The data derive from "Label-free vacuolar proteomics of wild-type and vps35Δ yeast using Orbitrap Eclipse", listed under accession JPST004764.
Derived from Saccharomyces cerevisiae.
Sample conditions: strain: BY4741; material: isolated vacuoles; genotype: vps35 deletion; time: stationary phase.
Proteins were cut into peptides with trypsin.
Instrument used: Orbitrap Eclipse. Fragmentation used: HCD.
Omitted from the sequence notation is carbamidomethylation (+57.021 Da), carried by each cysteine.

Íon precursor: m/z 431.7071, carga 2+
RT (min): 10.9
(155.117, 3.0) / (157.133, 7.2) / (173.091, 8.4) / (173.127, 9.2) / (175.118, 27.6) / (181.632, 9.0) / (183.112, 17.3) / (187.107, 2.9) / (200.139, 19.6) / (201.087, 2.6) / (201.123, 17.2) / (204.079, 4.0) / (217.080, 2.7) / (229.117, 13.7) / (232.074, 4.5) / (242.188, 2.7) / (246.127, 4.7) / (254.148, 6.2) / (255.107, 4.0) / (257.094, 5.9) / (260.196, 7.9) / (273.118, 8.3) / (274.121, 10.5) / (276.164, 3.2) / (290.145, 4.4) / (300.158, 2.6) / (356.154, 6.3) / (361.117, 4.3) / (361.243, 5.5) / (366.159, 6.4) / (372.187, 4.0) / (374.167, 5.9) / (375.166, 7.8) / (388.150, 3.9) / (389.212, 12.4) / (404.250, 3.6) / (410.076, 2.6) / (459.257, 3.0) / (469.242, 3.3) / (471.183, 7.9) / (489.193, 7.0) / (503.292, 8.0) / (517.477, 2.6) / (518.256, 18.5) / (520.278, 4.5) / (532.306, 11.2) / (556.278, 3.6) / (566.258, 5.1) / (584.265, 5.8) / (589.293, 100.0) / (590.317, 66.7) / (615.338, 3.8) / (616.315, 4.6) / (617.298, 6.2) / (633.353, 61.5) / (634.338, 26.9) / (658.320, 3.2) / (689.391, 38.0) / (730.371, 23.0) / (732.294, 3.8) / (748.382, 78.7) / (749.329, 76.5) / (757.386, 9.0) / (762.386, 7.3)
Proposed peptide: ICAEVDR (99%)
Elemental formula: C34H59N11O13S
Monoisotopic mass: 861.4015 Da
Mass error: -2.1 ppm
Intensity explained: 34%
Backbone bonds with an ion: 6 of 6
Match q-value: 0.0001
Organism: Saccharomyces cerevisiae
Observed mass: 861.400 Da
Peak annotations: y1 = 175.12; a2 = 246.13; y2-NH3 = 273.12; b2 = 274.12; y2 = 290.15; int. CAE = 361.12; y6-H2O²⁺ = 366.16; y3-NH3 = 372.19; y6²⁺ = 375.17; y3 = 389.21; y4 = 518.26; y5 = 589.29; y6-NH3 = 732.29; y6 = 749.33